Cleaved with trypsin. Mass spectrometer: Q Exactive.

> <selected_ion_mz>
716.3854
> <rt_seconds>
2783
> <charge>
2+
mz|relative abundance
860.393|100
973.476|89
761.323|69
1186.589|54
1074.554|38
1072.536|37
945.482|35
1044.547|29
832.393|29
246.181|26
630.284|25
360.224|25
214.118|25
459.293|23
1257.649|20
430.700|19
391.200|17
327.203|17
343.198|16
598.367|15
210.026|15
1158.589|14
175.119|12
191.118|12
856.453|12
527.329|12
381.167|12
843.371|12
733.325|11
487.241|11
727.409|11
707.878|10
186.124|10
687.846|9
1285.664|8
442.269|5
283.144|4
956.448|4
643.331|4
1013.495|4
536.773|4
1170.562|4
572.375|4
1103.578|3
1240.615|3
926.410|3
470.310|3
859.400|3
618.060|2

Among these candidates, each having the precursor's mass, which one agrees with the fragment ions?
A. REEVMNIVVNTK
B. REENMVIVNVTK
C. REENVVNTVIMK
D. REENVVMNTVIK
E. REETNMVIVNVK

Candidate E. The b and y ions that match come to 2 for A, 2 for B, 2 for C, 2 for D and 16 for E.

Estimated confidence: 0.99
Assigned peaks:
- VN-CO internal, 186.124
- VN internal, 214.118
- y2, 246.181
- IVN internal, 327.203
- y3-NH3, 343.198
- y3, 360.224
- b6^2, 381.167
- b7^2, 430.700
- y4-NH3, 442.269
- y4, 459.293
- b8^2, 487.241
- b9^2, 536.773
- y5, 572.375
- b5, 630.284
- b11^2, 643.331
- p-NH3^2, 707.878
- a6, 733.325
- b6, 761.323
- a7, 832.393
- b7-NH3, 843.371
- b7, 860.393
- a8, 945.482
- b8-NH3, 956.448
- b8, 973.476
- a9, 1044.547
- b9, 1072.536
- a10, 1158.589
- b10, 1186.589
- y11-H2O, 1257.649
- b11, 1285.664